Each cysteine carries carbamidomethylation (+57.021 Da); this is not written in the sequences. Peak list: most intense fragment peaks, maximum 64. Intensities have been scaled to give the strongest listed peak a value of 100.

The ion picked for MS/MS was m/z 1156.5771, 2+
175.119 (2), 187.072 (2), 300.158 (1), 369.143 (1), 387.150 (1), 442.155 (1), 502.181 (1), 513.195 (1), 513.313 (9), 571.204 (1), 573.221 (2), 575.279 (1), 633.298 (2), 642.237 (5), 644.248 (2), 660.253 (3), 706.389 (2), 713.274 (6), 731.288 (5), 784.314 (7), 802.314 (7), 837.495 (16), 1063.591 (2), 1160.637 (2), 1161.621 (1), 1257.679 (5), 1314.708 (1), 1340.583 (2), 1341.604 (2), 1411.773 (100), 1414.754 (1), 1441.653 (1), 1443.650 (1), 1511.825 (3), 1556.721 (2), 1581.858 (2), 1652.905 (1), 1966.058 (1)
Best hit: SADGEEAAAVPGPPPEPQVPQLR (high)
Modifications: none; Molecular formula: C100H158N28O35; Calculated mass: 2311.1444 Da; Precursor error: -2.1 ppm; Share of listed intensity explained: 89%; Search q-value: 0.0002; Species: Homo sapiens
Matched peaks:
175.119: y(1)
187.072: int. AD
387.150: int. GEEA
442.155: b(5)-H2O
513.313: y(4)
571.204: b(6)-H2O
575.279: int. PGPPPE
642.237: b(7)-H2O
660.253: b(7)
706.389: y(13)^2
713.274: b(8)-H2O
731.288: b(8)
784.314: b(9)-H2O
802.314: b(9)
837.495: y(7)
1063.591: y(9)
1160.637: y(10)
1257.679: y(11)
1314.708: y(12)
1411.773: y(13)
1581.858: y(15)
1652.905: y(16)

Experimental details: The biological source of the sample is Homo sapiens. Lysates competed with 20 µM compound or DMSO, enriched on UNC0965 streptavidin beads, eluted, reduced, alkylated, precipitated, trypsin digested, SPE desalted; nano-UPLC EASY-spray C18, 60 min gradient, Q Exactive DDA top15 HCD, label-free quantification. Sample conditions: strain: MCF7; material: whole cell lysate; extract: affinity pull-down on immobilised UNC0965 (biotinylated UNC0638). The peptides come from proteins digested with trypsin. Data were collected on Q Exactive. Where isotope peaks gave a fragment's charge, it was converted to its singly charged m/z.